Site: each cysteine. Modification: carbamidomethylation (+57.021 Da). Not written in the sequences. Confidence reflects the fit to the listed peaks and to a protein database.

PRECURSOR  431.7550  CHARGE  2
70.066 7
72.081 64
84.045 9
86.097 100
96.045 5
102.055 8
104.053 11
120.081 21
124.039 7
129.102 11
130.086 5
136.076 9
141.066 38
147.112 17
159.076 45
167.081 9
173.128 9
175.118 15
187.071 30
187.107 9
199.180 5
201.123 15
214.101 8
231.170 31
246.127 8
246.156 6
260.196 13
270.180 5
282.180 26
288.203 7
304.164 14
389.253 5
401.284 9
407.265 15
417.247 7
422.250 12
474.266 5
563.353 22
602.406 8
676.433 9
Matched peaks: 86.097: L/I immonium, 72.081: V immonium, 159.076: a2, 187.071: b2, 282.180: y5^2+, 563.353: y5, 120.081: F immonium, 147.112: y1, 407.265: y3, 304.164: internal GVF, 260.196: y2, 129.102: y1-18, 676.433: y6, 84.045: E-18 immonium, 102.055: E immonium, 417.247: internal LGVF, 270.180: internal LGV, 130.086: y1-17, 389.253: y3-18
Peptide matches: {"GELGVFIK": 0.98}
Chemical formula: C41H67N9O11 | Error: -0.6 ppm | Intensity explained: 65% | Bonds covered: 5 of 7 | Neutral mass: 861.495 Da | Order not fixed by the main ion series: G1-E2, G4-V5

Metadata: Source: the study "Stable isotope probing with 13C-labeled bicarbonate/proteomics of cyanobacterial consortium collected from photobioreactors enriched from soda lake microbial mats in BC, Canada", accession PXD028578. Species of origin: Phormidium sp. OSCR. Recorded for this sample: material: cell pellet; treatment: 13C-bicarbonate (2% 13C); setting: stirred photobioreactor, 16:8 h light:dark. Cleaved with trypsin. Acquired on Q Exactive with HCD.